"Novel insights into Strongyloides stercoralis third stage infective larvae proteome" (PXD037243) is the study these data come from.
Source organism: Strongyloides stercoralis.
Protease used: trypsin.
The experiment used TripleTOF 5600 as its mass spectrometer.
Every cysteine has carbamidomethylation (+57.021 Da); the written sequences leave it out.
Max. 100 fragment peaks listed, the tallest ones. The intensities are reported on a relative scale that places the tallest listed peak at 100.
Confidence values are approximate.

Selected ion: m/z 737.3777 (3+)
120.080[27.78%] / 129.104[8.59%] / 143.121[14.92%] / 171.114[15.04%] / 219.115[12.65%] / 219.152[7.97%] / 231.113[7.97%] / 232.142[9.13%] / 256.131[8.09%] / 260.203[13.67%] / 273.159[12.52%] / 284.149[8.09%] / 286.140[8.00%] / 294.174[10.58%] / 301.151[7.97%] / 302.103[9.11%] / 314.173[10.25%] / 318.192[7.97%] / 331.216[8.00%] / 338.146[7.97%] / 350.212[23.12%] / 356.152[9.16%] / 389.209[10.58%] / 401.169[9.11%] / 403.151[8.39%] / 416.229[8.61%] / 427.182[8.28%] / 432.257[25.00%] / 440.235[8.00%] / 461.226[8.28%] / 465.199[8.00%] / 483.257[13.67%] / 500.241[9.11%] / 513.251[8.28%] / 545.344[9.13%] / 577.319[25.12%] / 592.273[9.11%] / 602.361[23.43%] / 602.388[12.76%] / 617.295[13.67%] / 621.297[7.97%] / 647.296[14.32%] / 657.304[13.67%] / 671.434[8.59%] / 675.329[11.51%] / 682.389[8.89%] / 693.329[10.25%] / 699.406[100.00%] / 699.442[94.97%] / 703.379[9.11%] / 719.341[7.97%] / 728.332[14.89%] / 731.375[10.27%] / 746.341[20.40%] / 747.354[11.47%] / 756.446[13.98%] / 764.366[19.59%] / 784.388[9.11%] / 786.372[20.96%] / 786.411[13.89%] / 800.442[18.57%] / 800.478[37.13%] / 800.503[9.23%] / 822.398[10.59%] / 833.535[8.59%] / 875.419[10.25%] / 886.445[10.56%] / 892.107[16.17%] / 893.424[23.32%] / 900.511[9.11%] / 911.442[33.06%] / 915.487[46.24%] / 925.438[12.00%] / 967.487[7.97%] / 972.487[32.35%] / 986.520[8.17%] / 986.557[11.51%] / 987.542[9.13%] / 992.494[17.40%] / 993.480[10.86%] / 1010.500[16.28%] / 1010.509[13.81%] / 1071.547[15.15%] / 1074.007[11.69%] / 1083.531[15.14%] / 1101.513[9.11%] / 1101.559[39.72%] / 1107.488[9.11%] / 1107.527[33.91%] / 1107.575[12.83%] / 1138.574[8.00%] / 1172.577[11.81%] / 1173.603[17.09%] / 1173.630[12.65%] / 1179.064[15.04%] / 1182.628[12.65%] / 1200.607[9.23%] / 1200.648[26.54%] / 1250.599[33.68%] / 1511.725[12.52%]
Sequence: ASAGSAFTAFVVDADTPGITVGR
Probability correct: 99%
Precursor mass error: +4.4 ppm
Bonds covered: 15 of 22
Protein: Acyl-CoA dehydrogenase (A0A0K0DVU6)
Position in protein: 203-225
Species: Strongyloides stercoralis
Neutral mass: 2209.111 Da
Fragment ions: 232.142 = y_2 | 331.216 = y_3 | 432.257 = y_4 | 545.344 = y_5 | 602.361 = y_6 | 699.406 = y_7 | 350.212 = y_7++ | 800.478 = y_8 | 915.487 = y_9 | 986.520 = y_10 | 1101.559 = y_11 | 1200.607 = y_12 | 592.273 = b_7 | 693.329 = b_8 | 764.366 = b_9 | 911.442 = b_10 | 1010.500 = b_11 | 1511.725 = b_16 | 682.389 = y_7-NH3 | 1083.531 = y_11-H2O | 1182.628 = y_12-H2O | 356.152 = b_5-H2O | 746.341 = b_9-H2O | 893.424 = b_10-H2O | 992.494 = b_11-H2O | 731.375 = parent-H2O+++ | 256.131 = internal TPG | 286.140 = internal VDA | 314.173 = internal VVD | 401.169 = internal VDAD | 403.151 = internal DADT | 120.080 = immonium F